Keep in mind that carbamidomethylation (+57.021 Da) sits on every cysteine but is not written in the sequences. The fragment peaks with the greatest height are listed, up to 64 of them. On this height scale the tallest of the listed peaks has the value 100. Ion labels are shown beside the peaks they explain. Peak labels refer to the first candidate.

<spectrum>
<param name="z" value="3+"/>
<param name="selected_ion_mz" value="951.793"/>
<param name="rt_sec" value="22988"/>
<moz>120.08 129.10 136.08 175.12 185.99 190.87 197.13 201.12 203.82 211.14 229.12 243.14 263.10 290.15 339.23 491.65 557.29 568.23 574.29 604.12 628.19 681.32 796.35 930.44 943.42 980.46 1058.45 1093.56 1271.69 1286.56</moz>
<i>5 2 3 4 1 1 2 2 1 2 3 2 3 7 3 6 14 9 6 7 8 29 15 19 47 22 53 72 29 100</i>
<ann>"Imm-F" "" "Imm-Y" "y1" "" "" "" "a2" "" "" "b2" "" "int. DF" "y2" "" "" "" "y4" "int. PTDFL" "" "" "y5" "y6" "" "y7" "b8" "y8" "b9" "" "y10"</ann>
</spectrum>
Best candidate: LDYKPTDFLIDFVDLDFDLYDDR
Confidence: 99%
Not ruled out: -
Modified residues: none; Molecular formula: C133H189N27O43; Explained intensity: 80%; Observed mass: 2852.357 Da

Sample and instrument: Species listed for the study: Homo sapiens and Toxoplasma gondii RH. Proteins were proteolysed with trypsin. Which instrument? Q Exactive HF.